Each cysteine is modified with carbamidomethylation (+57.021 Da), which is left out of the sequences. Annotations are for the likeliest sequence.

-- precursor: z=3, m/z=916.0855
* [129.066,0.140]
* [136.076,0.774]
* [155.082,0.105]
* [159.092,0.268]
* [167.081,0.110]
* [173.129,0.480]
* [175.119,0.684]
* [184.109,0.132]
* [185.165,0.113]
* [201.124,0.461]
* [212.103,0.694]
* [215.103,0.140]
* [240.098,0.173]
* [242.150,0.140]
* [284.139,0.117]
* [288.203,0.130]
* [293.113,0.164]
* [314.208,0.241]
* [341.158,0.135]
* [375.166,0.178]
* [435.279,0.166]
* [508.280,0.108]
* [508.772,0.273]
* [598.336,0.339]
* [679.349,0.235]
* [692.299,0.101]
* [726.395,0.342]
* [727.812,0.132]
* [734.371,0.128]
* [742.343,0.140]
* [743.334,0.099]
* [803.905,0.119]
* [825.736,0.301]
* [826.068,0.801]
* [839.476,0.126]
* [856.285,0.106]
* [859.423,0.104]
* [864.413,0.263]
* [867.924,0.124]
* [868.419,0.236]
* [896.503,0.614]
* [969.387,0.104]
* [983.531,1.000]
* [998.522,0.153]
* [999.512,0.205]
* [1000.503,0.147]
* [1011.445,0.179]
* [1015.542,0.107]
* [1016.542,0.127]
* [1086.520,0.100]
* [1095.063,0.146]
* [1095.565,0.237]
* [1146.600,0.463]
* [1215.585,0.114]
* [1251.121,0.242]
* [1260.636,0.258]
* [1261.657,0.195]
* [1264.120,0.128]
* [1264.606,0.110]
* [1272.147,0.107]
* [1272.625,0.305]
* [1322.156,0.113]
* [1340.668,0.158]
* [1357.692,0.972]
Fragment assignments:
mz,ion
175.119,y(1)
288.203,y(2)
435.279,y(3)
598.336,y(4)
726.395,y(5)
839.476,y(6)
896.503,y(7)
983.531,y(8)
1146.600,y(9)
1260.636,y(10)
1357.692,y(11)
679.349,y(11)++
215.103,b(2)
969.387,b(8)
1340.668,y(11)-NH3
734.371,y(12)-H2O++
184.109,internal PN-CO
212.103,internal PN
242.150,internal LQ
293.113,internal YE
375.166,internal PNY
136.076,Y immonium
159.092,W immonium
Proposed sequence: VDSGCW[Trp->Kynurenin]M[Oxidation]LYEQPNYSGLQYFLR
Confidence: 85%
Runners-up: none of these, probability 15%
PTMs: oxidation to kynurenine on W6 and oxidation on M7; Mass error: +5.2 ppm; Cleavages seen: 13 of 21; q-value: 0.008; Observed mass: 2745.235 Da

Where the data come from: Sample from Homo sapiens. Experimental condition: material: lens fiber cells; extract: urea-soluble fraction; lens region: inner nucleus. The protease here was trypsin. MS2 spectra: HCD, acquired on Q Exactive.